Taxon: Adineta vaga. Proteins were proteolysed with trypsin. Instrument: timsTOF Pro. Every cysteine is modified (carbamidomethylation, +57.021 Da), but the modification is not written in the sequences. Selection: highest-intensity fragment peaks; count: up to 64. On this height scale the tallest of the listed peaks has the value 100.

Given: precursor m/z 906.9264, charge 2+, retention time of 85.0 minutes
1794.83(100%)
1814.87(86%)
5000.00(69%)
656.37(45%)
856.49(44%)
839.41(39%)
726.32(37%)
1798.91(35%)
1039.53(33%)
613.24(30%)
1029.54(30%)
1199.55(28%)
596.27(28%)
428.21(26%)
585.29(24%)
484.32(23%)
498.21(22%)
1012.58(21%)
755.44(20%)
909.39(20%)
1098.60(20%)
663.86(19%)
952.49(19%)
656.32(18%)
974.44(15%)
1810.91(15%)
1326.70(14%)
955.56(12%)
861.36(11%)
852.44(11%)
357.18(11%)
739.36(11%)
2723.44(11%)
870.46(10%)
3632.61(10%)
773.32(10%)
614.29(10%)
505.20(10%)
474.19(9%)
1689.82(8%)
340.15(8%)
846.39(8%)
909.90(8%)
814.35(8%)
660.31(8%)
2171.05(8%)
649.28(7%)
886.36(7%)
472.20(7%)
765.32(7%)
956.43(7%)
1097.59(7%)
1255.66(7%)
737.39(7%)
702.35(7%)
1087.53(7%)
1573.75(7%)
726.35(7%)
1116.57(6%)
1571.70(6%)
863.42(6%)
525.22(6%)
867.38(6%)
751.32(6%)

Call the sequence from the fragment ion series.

In neutral form, the 2+ precursor at m/z 906.9264 has a mass of 1811.838 Da.

Beginning at water plus a proton (19.018), read the y ions from the C-terminus:
y? 498.21: +479.19 = a gap, left open
y? 613.24: +115.03 = D
y? 726.32: +113.08 = L/I
y? 839.41: +113.09 = L/I
y? 952.49: +113.08 = L/I
y? 1039.53: +87.04 = S
y? 1199.55: +160.02 = C(+57.02)
y? 1571.70: +372.15 = maybe W + W
From the final y ion to the full peptide (MH+): 241.15 = maybe L/I + Q; order not shown

b-ion series, N-terminus onward, starting at 1.007 (a proton):
b? 357.18: +356.17 = a gap, left open
b? 428.21: +71.03 = A
b? 614.29: +186.08 = W
b? 861.36: +247.07 = maybe C(+57.02) + S; order not shown
b? 974.44: +113.08 = L/I
b? 1087.53: +113.09 = L/I

Joining the ladders at b 357.18 and y 1571.70: 115.03 = D

These steps get as far as [gap 241.15]DAWCSLLLD[gap 479.19], leaving the gaps open. Read L as L or I.

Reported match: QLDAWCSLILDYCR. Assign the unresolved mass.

Gap 241.15 -> QL (241.143)
Gap 479.19 -> YC[+57.0215]R (479.195)
Total: 1811.833 Da calculated, 1811.838 Da from the precursor.

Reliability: confident
Matched peaks:
498.21 → y3
613.24 → y4
726.32 → y5
839.41 → y6
952.49 → y7
1039.53 → y8
1199.55 → y9
1571.70 → y12
357.18 → b3
428.21 → b4
614.29 → b5
861.36 → b7
974.44 → b8
1087.53 → b9
340.15 → b3-NH3
956.43 → b8-H2O
Likely also present: LENDLATIQVYEETSGVTVGDPVLR [z=3] - b4 472.20, y4 484.32, b5 585.29, b6 656.32, y6 656.37, y7 755.44, y8 856.49, b8 870.46, y9 955.56, y10 1012.58, b10 1097.59